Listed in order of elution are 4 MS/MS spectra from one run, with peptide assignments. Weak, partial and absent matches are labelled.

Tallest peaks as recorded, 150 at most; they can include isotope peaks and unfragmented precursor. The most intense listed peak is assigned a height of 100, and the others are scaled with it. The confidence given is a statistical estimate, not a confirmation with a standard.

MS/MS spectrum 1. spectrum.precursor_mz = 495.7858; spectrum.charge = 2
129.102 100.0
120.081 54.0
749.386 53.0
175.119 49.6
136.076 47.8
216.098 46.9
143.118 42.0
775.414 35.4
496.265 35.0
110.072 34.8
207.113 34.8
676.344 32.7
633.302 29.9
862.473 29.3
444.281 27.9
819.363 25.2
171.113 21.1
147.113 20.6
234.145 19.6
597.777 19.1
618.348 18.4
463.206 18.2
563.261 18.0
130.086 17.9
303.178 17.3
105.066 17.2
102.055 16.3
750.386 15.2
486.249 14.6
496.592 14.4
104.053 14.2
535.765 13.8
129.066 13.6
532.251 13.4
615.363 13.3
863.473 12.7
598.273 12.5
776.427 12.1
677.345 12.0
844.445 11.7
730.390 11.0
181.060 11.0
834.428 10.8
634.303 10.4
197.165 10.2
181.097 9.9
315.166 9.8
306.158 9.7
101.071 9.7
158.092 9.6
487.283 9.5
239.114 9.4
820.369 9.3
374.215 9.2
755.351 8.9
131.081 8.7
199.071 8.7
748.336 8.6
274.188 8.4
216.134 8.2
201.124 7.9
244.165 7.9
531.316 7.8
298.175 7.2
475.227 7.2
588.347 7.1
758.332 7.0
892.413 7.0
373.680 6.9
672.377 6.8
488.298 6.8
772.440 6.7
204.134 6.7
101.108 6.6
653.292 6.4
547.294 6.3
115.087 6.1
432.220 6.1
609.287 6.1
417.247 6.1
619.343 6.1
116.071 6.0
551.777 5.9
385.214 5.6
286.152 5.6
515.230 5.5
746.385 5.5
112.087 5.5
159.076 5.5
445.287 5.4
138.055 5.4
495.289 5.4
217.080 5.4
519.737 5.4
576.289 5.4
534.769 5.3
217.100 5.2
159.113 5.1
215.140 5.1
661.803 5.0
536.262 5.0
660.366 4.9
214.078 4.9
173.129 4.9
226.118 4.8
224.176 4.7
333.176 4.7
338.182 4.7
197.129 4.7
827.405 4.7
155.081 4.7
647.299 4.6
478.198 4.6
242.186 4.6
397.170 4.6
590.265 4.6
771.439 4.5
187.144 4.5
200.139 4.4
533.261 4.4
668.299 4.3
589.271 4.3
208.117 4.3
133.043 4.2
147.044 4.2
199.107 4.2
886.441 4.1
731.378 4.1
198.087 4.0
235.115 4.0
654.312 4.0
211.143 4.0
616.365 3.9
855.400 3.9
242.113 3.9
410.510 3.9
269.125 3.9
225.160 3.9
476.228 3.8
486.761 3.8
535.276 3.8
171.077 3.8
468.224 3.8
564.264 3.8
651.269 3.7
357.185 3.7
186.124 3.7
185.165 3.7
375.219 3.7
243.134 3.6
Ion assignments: y1 +K (147.113) | y2 +S (234.145) | y4 +PL (444.281) | y7 +M[Oxidation]SA (749.386) | y8 +L (862.473) | b2 +KL (242.186) | b5 +M[Oxidation]SA (547.294) | y1-H2O (129.102) | y1-NH3 (130.086) | y2-H2O (216.134) | y7-H2O (731.378) | b2-H2O (224.176) | b2-NH3 (225.160) | a1 (101.108) | M immonium (104.053) | y4 iso1 (445.287) | y7 iso1 (750.386) | y8 iso1 (863.473)
Peptide candidates:
- KLM[Oxidation]SAPLSK	leaning, 80%
- another sequence or form	doubtful, 20%

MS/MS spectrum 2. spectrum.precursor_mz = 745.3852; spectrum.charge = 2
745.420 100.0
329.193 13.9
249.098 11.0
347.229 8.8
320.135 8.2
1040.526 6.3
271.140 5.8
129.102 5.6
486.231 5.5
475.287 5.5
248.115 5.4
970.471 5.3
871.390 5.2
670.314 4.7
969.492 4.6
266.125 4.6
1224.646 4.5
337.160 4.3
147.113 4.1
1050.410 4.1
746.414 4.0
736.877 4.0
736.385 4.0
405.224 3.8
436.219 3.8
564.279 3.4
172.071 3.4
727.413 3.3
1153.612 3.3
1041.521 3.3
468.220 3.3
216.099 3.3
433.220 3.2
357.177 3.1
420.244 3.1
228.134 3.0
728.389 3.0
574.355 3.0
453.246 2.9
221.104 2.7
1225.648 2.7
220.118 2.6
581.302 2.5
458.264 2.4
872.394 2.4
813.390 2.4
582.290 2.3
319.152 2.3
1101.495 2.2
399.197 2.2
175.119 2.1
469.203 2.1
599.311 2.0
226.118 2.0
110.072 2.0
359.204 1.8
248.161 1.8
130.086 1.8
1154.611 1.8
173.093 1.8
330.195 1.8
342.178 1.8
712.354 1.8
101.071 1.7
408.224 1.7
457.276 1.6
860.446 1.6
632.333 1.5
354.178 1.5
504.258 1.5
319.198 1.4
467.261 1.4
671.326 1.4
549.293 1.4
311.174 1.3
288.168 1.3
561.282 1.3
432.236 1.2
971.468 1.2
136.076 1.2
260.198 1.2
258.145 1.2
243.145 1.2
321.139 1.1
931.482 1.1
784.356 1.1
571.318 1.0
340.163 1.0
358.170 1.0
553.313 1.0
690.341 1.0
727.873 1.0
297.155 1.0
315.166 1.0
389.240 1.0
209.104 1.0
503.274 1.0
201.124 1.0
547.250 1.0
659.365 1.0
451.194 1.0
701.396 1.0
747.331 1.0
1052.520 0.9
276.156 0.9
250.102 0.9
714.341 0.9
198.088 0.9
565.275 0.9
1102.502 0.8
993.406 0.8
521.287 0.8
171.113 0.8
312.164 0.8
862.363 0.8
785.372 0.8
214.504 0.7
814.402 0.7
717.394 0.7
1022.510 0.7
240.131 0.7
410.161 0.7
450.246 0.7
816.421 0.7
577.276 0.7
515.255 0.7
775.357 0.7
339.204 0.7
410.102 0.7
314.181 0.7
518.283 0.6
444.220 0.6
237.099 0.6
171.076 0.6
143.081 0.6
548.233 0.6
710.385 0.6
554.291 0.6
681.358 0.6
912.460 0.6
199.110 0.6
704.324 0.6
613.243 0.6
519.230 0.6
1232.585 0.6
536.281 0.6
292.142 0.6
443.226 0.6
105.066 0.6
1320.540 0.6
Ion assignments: no assignments
Peptide candidates: no confident match

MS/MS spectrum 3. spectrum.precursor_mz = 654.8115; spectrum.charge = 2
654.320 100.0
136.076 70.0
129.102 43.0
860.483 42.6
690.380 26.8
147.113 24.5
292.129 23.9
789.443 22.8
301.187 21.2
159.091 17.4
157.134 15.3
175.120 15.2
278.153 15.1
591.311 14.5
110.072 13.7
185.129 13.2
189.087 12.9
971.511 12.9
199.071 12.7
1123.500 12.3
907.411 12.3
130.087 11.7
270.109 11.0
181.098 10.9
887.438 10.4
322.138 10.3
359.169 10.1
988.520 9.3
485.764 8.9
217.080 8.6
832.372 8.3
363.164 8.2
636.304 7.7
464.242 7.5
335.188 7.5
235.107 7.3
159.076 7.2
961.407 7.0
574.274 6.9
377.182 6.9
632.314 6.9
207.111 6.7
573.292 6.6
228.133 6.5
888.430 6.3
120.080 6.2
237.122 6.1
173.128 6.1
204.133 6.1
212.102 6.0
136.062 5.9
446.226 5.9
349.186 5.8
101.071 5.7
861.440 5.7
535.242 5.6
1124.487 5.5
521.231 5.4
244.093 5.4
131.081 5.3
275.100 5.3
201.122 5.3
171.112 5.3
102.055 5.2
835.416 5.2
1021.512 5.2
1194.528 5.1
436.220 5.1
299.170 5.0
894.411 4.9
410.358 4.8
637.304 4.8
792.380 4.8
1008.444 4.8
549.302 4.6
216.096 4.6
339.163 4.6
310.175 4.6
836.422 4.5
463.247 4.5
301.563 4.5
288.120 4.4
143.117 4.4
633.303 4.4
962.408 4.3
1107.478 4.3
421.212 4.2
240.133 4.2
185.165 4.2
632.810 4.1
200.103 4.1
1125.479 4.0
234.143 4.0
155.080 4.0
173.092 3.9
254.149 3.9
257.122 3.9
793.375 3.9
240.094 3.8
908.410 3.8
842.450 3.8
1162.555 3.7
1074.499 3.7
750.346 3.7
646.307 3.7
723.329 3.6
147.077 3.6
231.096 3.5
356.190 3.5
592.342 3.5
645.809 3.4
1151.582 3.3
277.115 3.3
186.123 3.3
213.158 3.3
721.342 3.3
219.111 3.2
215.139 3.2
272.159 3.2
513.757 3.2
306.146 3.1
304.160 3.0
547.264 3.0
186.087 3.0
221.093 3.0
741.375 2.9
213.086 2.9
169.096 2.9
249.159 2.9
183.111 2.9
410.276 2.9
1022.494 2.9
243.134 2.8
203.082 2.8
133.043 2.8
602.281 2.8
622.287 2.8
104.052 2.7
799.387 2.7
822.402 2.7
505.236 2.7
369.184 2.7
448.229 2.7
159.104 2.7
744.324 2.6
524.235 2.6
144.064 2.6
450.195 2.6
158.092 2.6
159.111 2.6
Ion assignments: y1 +K (147.113) | y2 +G (204.133) | y3 +P (301.187) | y4 +Y (464.242) | y5 +K (592.342) | y7 +NE (835.416) | y8 +W (1021.512) | b2 +DT (217.080) | b3 +A (288.120) | b8 (1008.444) | y1-H2O (129.102) | y1-NH3 (130.087) | y2-H2O (186.123) | b2-H2O (199.071) | b3-H2O (270.109) | a2 (189.087) | p-H2O²⁺ (645.809) | p-NH3²⁺ (646.307) | TAW internal (359.169) | E immonium (102.055) | Y immonium (136.076) | W immonium (159.091) | y7 iso1 (836.422)
Peptide candidates:
- DTAWNEKYPGK	fairly confident, 90%
Order taken from the database: D1-T2, N5-E6

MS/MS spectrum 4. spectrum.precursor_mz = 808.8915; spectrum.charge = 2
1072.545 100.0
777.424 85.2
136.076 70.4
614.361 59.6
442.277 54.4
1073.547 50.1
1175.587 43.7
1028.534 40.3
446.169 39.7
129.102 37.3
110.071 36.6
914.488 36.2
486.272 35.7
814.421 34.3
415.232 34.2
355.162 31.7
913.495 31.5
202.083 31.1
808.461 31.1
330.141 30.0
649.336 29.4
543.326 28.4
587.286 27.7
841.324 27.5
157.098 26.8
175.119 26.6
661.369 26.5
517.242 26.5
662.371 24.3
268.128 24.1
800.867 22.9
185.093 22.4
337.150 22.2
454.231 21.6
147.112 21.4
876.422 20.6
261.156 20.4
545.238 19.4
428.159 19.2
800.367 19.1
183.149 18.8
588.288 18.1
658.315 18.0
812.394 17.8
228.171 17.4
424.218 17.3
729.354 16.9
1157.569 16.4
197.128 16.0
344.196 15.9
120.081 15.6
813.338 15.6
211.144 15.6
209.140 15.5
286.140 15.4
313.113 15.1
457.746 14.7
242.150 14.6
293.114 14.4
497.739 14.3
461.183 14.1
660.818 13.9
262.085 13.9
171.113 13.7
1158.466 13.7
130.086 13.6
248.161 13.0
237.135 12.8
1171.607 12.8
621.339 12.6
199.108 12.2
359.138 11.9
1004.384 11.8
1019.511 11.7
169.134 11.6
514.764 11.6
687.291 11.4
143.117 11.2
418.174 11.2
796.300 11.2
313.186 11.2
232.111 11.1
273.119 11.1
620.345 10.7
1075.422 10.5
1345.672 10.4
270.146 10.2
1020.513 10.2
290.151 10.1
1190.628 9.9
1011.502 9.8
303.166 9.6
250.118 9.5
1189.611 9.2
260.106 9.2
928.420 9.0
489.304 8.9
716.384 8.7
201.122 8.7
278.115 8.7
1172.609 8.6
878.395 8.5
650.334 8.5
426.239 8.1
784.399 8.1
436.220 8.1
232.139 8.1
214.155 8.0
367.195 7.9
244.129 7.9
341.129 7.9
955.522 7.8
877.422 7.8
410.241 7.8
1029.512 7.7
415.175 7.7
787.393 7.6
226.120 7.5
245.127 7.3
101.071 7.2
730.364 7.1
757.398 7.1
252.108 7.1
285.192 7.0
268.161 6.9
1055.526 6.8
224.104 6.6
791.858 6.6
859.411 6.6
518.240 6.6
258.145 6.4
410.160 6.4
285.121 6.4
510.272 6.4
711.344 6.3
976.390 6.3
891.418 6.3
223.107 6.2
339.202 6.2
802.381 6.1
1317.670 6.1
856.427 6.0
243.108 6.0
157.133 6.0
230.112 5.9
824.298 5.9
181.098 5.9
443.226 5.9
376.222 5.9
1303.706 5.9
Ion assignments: no assignments
Peptide candidates: no peptide assigned

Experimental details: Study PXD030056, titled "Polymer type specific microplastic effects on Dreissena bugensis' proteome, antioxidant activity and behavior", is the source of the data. Biological source: Dreissena rostriformis bugensis. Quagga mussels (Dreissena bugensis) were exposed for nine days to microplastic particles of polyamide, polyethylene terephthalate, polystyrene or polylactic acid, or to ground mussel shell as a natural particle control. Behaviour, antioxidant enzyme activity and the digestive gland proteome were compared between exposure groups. Recorded for this sample: material: digestive gland. Digestion was done with trypsin. Instrument = Q Exactive HF-X.